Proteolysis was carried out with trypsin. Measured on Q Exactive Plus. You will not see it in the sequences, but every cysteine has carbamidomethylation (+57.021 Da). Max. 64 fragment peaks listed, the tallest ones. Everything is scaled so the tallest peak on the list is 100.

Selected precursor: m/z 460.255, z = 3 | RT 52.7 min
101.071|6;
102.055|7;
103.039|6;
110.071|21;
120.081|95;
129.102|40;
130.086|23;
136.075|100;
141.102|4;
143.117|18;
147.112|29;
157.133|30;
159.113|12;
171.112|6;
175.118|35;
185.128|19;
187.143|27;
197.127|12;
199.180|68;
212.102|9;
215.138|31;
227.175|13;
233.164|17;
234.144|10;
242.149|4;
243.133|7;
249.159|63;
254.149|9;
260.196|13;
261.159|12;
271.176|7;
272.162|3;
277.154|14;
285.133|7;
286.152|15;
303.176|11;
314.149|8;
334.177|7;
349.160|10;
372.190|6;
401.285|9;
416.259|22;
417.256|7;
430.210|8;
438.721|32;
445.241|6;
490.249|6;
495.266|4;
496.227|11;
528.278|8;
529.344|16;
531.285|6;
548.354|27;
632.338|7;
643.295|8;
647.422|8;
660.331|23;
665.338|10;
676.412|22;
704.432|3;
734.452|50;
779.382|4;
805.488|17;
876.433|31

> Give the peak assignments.
110.071  imm. H
120.081  imm. F
129.102  y1-H2O
130.086  y1-NH3
136.075  imm. Y
147.112  y1
199.180  a2
227.175  b2
234.144  y2
349.160  internal PNH
430.210  y7-NH3^2
438.721  y7^2
495.266  y8^2
496.227  internal PNHF
528.278  y4
643.295  internal PNHFF
665.338  y5
779.382  y6
876.433  y7

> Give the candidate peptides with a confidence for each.
LIYLPNHFFSK (prob. 99%)
Probable co-eluting peptide: LASVFLIR/2 at m/z 459.79, with y1 175.118, b2 185.128, b3 272.162, y3 401.285, y4 548.354, y5 647.422, y6 734.452, y7 805.488